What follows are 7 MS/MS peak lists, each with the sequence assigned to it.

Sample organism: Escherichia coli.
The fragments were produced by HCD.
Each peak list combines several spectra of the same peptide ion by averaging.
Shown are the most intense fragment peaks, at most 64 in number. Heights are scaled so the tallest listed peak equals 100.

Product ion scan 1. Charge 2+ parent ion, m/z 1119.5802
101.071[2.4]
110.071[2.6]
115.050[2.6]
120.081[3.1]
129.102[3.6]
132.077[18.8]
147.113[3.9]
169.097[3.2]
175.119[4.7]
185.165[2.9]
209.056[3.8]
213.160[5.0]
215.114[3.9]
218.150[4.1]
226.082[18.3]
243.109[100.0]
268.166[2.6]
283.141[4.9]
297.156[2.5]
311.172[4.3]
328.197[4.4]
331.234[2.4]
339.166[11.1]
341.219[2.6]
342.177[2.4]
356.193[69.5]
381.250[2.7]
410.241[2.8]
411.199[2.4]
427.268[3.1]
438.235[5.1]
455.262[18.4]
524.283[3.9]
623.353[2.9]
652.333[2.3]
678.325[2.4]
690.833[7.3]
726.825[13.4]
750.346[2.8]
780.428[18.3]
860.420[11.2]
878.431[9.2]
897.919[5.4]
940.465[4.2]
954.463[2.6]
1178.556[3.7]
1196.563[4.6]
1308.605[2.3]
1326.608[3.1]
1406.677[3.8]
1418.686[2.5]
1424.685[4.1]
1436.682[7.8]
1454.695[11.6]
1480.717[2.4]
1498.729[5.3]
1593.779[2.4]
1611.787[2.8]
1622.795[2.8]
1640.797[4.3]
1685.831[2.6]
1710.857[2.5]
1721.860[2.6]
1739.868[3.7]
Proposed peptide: NQLVVSVPSGNFGDLTAGLLAK, carrying a potassium ion in place of a proton (+37.956 Da) at an undetermined site
ID confidence: high, 90%
Fragment annotation:
101.071[2.4] imm(Q)
110.071[2.6] n/a
115.050[2.6] n/a
120.081[3.1] imm(F)
129.102[3.6] y1-H2O+
132.077[18.8] n/a
147.113[3.9] y1+
169.097[3.2] n/a
175.119[4.7] n/a
185.165[2.9] internal LV-CO
209.056[3.8] n/a
213.160[5.0] internal LV
215.114[3.9] a2+
218.150[4.1] y2+
226.082[18.3] b2-NH3+
243.109[100.0] b2+
268.166[2.6] n/a
283.141[4.9] n/a
297.156[2.5] n/a
311.172[4.3] n/a
328.197[4.4] a3+
331.234[2.4] y3+
339.166[11.1] b3-NH3+
341.219[2.6] internal QLV
342.177[2.4] n/a
356.193[69.5] b3+
381.250[2.7] n/a
410.241[2.8] n/a
411.199[2.4] n/a
427.268[3.1] a4+
438.235[5.1] b4-NH3+
455.262[18.4] b4+
524.283[3.9] n/a
623.353[2.9] b6-H2O+
652.333[2.3] n/a
678.325[2.4] n/a
690.833[7.3] n/a
726.825[13.4] n/a
750.346[2.8] n/a
780.428[18.3] n/a
860.420[11.2] n/a
878.431[9.2] n/a
897.919[5.4] n/a
940.465[4.2] n/a
954.463[2.6] n/a
1178.556[3.7] n/a
1196.563[4.6] n/a
1308.605[2.3] n/a
1326.608[3.1] n/a
1406.677[3.8] n/a
1418.686[2.5] n/a
1424.685[4.1] n/a
1436.682[7.8] n/a
1454.695[11.6] n/a
1480.717[2.4] y15-H2O+
1498.729[5.3] y15+
1593.779[2.4] n/a
1611.787[2.8] n/a
1622.795[2.8] n/a
1640.797[4.3] n/a
1685.831[2.6] n/a
1710.857[2.5] n/a
1721.860[2.6] n/a
1739.868[3.7] n/a

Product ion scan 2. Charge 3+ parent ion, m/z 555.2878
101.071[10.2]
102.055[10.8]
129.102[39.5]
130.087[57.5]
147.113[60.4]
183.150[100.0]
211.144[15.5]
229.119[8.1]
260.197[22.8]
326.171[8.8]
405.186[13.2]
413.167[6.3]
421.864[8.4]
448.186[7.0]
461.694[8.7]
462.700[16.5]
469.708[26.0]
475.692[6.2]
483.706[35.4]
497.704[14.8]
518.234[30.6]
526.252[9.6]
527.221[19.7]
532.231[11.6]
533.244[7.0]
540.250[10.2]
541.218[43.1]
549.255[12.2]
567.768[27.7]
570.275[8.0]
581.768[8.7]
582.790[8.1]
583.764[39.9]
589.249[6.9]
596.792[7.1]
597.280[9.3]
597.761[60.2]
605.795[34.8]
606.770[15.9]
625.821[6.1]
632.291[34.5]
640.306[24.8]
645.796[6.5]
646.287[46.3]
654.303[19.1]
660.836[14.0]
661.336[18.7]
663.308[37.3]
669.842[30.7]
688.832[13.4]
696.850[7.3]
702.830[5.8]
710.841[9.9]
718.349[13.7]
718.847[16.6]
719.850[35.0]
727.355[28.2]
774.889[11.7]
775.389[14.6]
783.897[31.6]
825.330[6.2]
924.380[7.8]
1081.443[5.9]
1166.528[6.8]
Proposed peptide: PLDANQMAALVELLK with a potassium ion in place of a proton (+37.956 Da); the site is not settled
ID confidence: high, 90%
Fragment annotation:
101.071[10.2] imm(Q)
102.055[10.8] n/a
129.102[39.5] y1-H2O+
130.087[57.5] y1-NH3+
147.113[60.4] y1+
183.150[100.0] a2+
211.144[15.5] b2+
229.119[8.1] n/a
260.197[22.8] y2+
326.171[8.8] b3+
405.186[13.2] n/a
413.167[6.3] n/a
421.864[8.4] n/a
448.186[7.0] n/a
461.694[8.7] n/a
462.700[16.5] n/a
469.708[26.0] n/a
475.692[6.2] n/a
483.706[35.4] n/a
497.704[14.8] n/a
518.234[30.6] n/a
526.252[9.6] n/a
527.221[19.7] n/a
532.231[11.6] n/a
533.244[7.0] n/a
540.250[10.2] n/a
541.218[43.1] n/a
549.255[12.2] n/a
567.768[27.7] n/a
570.275[8.0] n/a
581.768[8.7] n/a
582.790[8.1] n/a
583.764[39.9] n/a
589.249[6.9] n/a
596.792[7.1] n/a
597.280[9.3] n/a
597.761[60.2] n/a
605.795[34.8] n/a
606.770[15.9] n/a
625.821[6.1] y11-NH3++
632.291[34.5] n/a
640.306[24.8] n/a
645.796[6.5] n/a
646.287[46.3] n/a
654.303[19.1] n/a
660.836[14.0] y12-H2O++
661.336[18.7] y12-NH3++
663.308[37.3] n/a
669.842[30.7] y12++
688.832[13.4] n/a
696.850[7.3] n/a
702.830[5.8] n/a
710.841[9.9] n/a
718.349[13.7] y13-H2O++
718.847[16.6] y13-NH3++
719.850[35.0] n/a
727.355[28.2] y13++
774.889[11.7] n/a
775.389[14.6] y14-NH3++
783.897[31.6] y14++
825.330[6.2] n/a
924.380[7.8] n/a
1081.443[5.9] n/a
1166.528[6.8] n/a

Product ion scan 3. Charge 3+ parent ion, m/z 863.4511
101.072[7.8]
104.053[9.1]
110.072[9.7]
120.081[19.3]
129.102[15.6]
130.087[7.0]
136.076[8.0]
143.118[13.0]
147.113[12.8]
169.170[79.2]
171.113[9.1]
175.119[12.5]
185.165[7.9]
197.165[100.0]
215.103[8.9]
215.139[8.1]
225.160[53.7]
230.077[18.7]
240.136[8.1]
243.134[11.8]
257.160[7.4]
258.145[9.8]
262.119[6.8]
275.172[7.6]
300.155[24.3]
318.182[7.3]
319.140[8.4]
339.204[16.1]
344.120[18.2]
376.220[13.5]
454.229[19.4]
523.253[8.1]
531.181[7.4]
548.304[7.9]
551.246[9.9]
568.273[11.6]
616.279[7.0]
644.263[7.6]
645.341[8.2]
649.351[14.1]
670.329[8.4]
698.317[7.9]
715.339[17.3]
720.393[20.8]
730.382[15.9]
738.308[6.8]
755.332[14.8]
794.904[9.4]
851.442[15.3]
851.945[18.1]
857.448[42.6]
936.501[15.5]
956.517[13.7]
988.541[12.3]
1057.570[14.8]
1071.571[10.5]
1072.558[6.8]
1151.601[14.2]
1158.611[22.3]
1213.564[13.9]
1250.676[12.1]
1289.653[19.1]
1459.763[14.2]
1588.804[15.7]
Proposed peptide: (me)-VINDNFGIIEGLMTTVHATTATQK
ID confidence: very high, 99%
Formula: C113H186N30O37S | Theoretical neutral mass: 2587.3316 Da | Residues whose order the peaks leave open: V1-F6, G7-I8, G11-L12, T20-A21
Fragment annotation:
101.072[7.8] imm(Q)
104.053[9.1] imm(M)
110.072[9.7] imm(H)
120.081[19.3] imm(F)
129.102[15.6] y1-H2O+
130.087[7.0] y1-NH3+
136.076[8.0] n/a
143.118[13.0] n/a
147.113[12.8] y1+
169.170[79.2] n/a
171.113[9.1] n/a
175.119[12.5] n/a
185.165[7.9] n/a
197.165[100.0] n/a
215.103[8.9] n/a
215.139[8.1] n/a
225.160[53.7] n/a
230.077[18.7] n/a
240.136[8.1] n/a
243.134[11.8] n/a
257.160[7.4] y2-H2O+
258.145[9.8] y2-NH3+
262.119[6.8] n/a
275.172[7.6] y2+
300.155[24.3] internal IEG
318.182[7.3] internal FGI
319.140[8.4] internal NFG
339.204[16.1] n/a
344.120[18.2] internal NDN
376.220[13.5] y3+
454.229[19.4] n/a
523.253[8.1] n/a
531.181[7.4] n/a
548.304[7.9] y5+
551.246[9.9] n/a
568.273[11.6] n/a
616.279[7.0] n/a
644.263[7.6] n/a
645.341[8.2] n/a
649.351[14.1] y6+
670.329[8.4] n/a
698.317[7.9] n/a
715.339[17.3] n/a
720.393[20.8] y7+
730.382[15.9] y14++
738.308[6.8] n/a
755.332[14.8] n/a
794.904[9.4] y15++
851.442[15.3] y16++
851.945[18.1] y16++ isotope
857.448[42.6] y8+
936.501[15.5] y18++
956.517[13.7] y9+
988.541[12.3] n/a
1057.570[14.8] y10+
1071.571[10.5] n/a
1072.558[6.8] n/a
1151.601[14.2] n/a
1158.611[22.3] y11+
1213.564[13.9] n/a
1250.676[12.1] n/a
1289.653[19.1] y12+
1459.763[14.2] y14+
1588.804[15.7] y15+

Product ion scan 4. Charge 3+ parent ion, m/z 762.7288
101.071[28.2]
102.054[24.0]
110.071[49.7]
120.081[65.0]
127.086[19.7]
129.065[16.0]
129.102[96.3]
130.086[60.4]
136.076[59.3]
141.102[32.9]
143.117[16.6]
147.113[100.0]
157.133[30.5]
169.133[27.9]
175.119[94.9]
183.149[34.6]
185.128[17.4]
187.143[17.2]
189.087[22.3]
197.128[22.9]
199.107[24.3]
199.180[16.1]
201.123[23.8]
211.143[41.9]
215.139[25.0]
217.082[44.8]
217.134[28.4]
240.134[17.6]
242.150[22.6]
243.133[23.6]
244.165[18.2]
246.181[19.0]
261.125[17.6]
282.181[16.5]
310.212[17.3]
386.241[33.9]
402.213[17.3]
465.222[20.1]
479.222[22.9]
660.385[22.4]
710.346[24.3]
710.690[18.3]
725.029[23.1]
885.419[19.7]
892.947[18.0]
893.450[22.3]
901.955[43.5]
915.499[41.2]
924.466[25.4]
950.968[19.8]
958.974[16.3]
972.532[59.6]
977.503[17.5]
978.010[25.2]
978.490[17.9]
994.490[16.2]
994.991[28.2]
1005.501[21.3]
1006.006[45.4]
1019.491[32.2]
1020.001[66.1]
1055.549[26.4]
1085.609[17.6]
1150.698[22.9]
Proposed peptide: LPANPETPVIMIGPGTGIAPFR and a potassium ion in place of a proton (+37.956 Da), position not fixed by the fragments
ID confidence: high, 90%
Fragment annotation:
101.071[28.2] n/a
102.054[24.0] n/a
110.071[49.7] n/a
120.081[65.0] imm(F)
127.086[19.7] n/a
129.065[16.0] n/a
129.102[96.3] n/a
130.086[60.4] n/a
136.076[59.3] n/a
141.102[32.9] n/a
143.117[16.6] n/a
147.113[100.0] n/a
157.133[30.5] n/a
169.133[27.9] n/a
175.119[94.9] y1+
183.149[34.6] a2+
185.128[17.4] n/a
187.143[17.2] n/a
189.087[22.3] n/a
197.128[22.9] n/a
199.107[24.3] n/a
199.180[16.1] n/a
201.123[23.8] n/a
211.143[41.9] b2+
215.139[25.0] n/a
217.082[44.8] n/a
217.134[28.4] n/a
240.134[17.6] n/a
242.150[22.6] internal GIA
243.133[23.6] n/a
244.165[18.2] n/a
246.181[19.0] n/a
261.125[17.6] n/a
282.181[16.5] b3+
310.212[17.3] internal PVI
386.241[33.9] n/a
402.213[17.3] y3-NH3+
465.222[20.1] n/a
479.222[22.9] n/a
660.385[22.4] y6+
710.346[24.3] n/a
710.690[18.3] n/a
725.029[23.1] y21+++
885.419[19.7] n/a
892.947[18.0] n/a
893.450[22.3] n/a
901.955[43.5] n/a
915.499[41.2] y9+
924.466[25.4] n/a
950.968[19.8] n/a
958.974[16.3] n/a
972.532[59.6] y10+
977.503[17.5] n/a
978.010[25.2] n/a
978.490[17.9] n/a
994.490[16.2] y19-NH3++
994.991[28.2] y19-NH3++ isotope
1005.501[21.3] n/a
1006.006[45.4] n/a
1019.491[32.2] n/a
1020.001[66.1] n/a
1055.549[26.4] n/a
1085.609[17.6] y11+
1150.698[22.9] n/a

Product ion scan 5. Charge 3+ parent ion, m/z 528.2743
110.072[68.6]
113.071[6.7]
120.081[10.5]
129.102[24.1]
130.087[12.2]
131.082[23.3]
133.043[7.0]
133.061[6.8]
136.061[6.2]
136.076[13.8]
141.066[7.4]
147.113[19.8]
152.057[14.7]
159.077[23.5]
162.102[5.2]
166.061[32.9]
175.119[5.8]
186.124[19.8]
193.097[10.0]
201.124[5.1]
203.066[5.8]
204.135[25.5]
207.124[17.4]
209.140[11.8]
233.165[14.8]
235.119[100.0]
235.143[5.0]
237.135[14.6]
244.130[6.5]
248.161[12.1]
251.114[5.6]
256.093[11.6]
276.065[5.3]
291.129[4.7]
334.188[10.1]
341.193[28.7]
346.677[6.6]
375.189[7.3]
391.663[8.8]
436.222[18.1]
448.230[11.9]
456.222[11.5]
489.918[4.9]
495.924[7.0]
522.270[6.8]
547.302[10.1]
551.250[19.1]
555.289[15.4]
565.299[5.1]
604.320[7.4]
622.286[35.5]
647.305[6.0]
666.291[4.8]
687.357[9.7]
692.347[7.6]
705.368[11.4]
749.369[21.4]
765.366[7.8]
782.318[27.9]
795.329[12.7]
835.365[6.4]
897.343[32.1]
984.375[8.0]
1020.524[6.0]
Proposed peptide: PHVNVGTI(ox)GHVDHGK
ID confidence: very high, 99%
Formula: C68H107N23O21 | Theoretical neutral mass: 1581.8012 Da | Residues whose order the peaks leave open: none
Fragment annotation:
110.072[68.6] imm(H)
113.071[6.7] n/a
120.081[10.5] n/a
129.102[24.1] y1-H2O+
130.087[12.2] y1-NH3+
131.082[23.3] internal GT-CO
133.043[7.0] n/a
133.061[6.8] n/a
136.061[6.2] n/a
136.076[13.8] n/a
141.066[7.4] internal GT-H2O
147.113[19.8] y1+
152.057[14.7] n/a
159.077[23.5] internal GT
162.102[5.2] n/a
166.061[32.9] n/a
175.119[5.8] n/a
186.124[19.8] y2-H2O+
193.097[10.0] n/a
201.124[5.1] n/a
203.066[5.8] n/a
204.135[25.5] y2+
207.124[17.4] a2+
209.140[11.8] internal HV-CO
233.165[14.8] n/a
235.119[100.0] b2+
235.143[5.0] n/a
237.135[14.6] internal HV
244.130[6.5] n/a
248.161[12.1] n/a
251.114[5.6] n/a
256.093[11.6] n/a
276.065[5.3] n/a
291.129[4.7] n/a
334.188[10.1] b3+
341.193[28.7] y3+
346.677[6.6] y6++
375.189[7.3] y7++
391.663[8.8] n/a
436.222[18.1] n/a
448.230[11.9] b4+
456.222[11.5] y4+
489.918[4.9] n/a
495.924[7.0] y14+++
522.270[6.8] prec-H2O+++
547.302[10.1] b5+
551.250[19.1] n/a
555.289[15.4] y5+
565.299[5.1] n/a
604.320[7.4] b6+
622.286[35.5] n/a
647.305[6.0] n/a
666.291[4.8] n/a
687.357[9.7] b7-H2O+
692.347[7.6] y6+
705.368[11.4] b7+
749.369[21.4] y7+
765.366[7.8] n/a
782.318[27.9] n/a
795.329[12.7] n/a
835.365[6.4] n/a
897.343[32.1] n/a
984.375[8.0] n/a
1020.524[6.0] n/a

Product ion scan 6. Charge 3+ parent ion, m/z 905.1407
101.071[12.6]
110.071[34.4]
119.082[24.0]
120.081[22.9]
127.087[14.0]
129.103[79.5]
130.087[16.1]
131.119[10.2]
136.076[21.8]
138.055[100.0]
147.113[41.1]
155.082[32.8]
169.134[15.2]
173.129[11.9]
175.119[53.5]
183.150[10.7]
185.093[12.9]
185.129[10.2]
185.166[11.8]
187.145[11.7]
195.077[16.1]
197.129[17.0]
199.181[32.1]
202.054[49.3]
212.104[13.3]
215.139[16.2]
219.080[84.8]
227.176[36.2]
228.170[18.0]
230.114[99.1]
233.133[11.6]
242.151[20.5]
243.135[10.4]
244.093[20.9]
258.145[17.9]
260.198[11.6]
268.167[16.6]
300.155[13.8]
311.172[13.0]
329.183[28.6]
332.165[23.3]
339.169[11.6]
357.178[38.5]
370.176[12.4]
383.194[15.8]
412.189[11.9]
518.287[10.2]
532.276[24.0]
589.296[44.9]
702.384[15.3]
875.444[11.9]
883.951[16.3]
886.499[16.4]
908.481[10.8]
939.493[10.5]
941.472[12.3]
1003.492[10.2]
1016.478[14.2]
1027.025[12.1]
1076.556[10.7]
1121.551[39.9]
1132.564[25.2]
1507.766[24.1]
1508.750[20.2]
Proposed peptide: TQVLNDISLDIPSGQM(ox)VALLGPSGSGK
ID confidence: high, 90%
Formula: C116H197N31O41S | Theoretical neutral mass: 2712.4004 Da | Residues whose order the peaks leave open: T1-Q2, L4-V17, A18-L19, P22-G26
Fragment annotation:
101.071[12.6] imm(Q)
110.071[34.4] n/a
119.082[24.0] n/a
120.081[22.9] n/a
127.087[14.0] n/a
129.103[79.5] y1-H2O+
130.087[16.1] y1-NH3+
131.119[10.2] n/a
136.076[21.8] n/a
138.055[100.0] n/a
147.113[41.1] y1+
155.082[32.8] n/a
169.134[15.2] n/a
173.129[11.9] n/a
175.119[53.5] n/a
183.150[10.7] n/a
185.093[12.9] n/a
185.129[10.2] n/a
185.166[11.8] n/a
187.145[11.7] n/a
195.077[16.1] n/a
197.129[17.0] n/a
199.181[32.1] n/a
202.054[49.3] n/a
212.104[13.3] b2-H2O+
215.139[16.2] n/a
219.080[84.8] n/a
227.176[36.2] n/a
228.170[18.0] n/a
230.114[99.1] b2+
233.133[11.6] n/a
242.151[20.5] n/a
243.135[10.4] n/a
244.093[20.9] n/a
258.145[17.9] n/a
260.198[11.6] n/a
268.167[16.6] internal LGP
300.155[13.8] n/a
311.172[13.0] b3-H2O+
329.183[28.6] b3+
332.165[23.3] n/a
339.169[11.6] n/a
357.178[38.5] n/a
370.176[12.4] internal PSGQ
383.194[15.8] n/a
412.189[11.9] n/a
518.287[10.2] n/a
532.276[24.0] y6+
589.296[44.9] y7+
702.384[15.3] y8+
875.444[11.9] n/a
883.951[16.3] n/a
886.499[16.4] y10+
908.481[10.8] n/a
939.493[10.5] n/a
941.472[12.3] n/a
1003.492[10.2] n/a
1016.478[14.2] n/a
1027.025[12.1] n/a
1076.556[10.7] n/a
1121.551[39.9] n/a
1132.564[25.2] n/a
1507.766[24.1] n/a
1508.750[20.2] n/a

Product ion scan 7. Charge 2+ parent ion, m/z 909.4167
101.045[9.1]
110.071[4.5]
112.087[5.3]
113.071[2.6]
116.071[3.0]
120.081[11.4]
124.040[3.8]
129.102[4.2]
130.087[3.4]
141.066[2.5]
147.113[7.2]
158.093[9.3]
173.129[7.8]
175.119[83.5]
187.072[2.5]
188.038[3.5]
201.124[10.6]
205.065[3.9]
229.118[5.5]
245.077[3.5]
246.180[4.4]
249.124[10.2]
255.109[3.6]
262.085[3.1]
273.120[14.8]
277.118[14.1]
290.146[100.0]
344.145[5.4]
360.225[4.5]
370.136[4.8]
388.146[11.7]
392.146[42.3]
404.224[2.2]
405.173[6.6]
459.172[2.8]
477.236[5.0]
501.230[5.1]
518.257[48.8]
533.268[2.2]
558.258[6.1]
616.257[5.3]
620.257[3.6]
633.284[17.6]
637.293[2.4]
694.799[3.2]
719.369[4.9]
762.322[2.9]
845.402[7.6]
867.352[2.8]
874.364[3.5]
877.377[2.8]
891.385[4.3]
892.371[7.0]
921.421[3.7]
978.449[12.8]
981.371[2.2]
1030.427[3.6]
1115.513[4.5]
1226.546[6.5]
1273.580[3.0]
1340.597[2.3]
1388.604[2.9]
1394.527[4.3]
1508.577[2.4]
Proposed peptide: SLTENGTHGSDSVESAAR
ID confidence: very high, 99%
Formula: C71H116N24O32 | Theoretical neutral mass: 1816.8187 Da | Residues whose order the peaks leave open: S1-L2, T3-N5, G6-T7, S10-D11, S12-V13, S15-A17
Fragment annotation:
101.045[9.1] n/a
110.071[4.5] imm(H)
112.087[5.3] imm(R-NH3)
113.071[2.6] n/a
116.071[3.0] n/a
120.081[11.4] n/a
124.040[3.8] n/a
129.102[4.2] n/a
130.087[3.4] n/a
141.066[2.5] n/a
147.113[7.2] n/a
158.093[9.3] y1-NH3+
173.129[7.8] a2+
175.119[83.5] y1+
187.072[2.5] n/a
188.038[3.5] n/a
201.124[10.6] b2+
205.065[3.9] n/a
229.118[5.5] n/a
245.077[3.5] n/a
246.180[4.4] n/a
249.124[10.2] n/a
255.109[3.6] internal NGT-H2O
262.085[3.1] n/a
273.120[14.8] internal NGT
277.118[14.1] n/a
290.146[100.0] n/a
344.145[5.4] n/a
360.225[4.5] n/a
370.136[4.8] n/a
388.146[11.7] n/a
392.146[42.3] n/a
404.224[2.2] y4+
405.173[6.6] n/a
459.172[2.8] n/a
477.236[5.0] n/a
501.230[5.1] n/a
518.257[48.8] n/a
533.268[2.2] y5+
558.258[6.1] y11++
616.257[5.3] n/a
620.257[3.6] n/a
633.284[17.6] n/a
637.293[2.4] y13++
694.799[3.2] n/a
719.369[4.9] y7+
762.322[2.9] n/a
845.402[7.6] n/a
867.352[2.8] n/a
874.364[3.5] n/a
877.377[2.8] n/a
891.385[4.3] n/a
892.371[7.0] n/a
921.421[3.7] y9+
978.449[12.8] y10+
981.371[2.2] n/a
1030.427[3.6] n/a
1115.513[4.5] y11+
1226.546[6.5] n/a
1273.580[3.0] y13+
1340.597[2.3] n/a
1388.604[2.9] n/a
1394.527[4.3] n/a
1508.577[2.4] n/a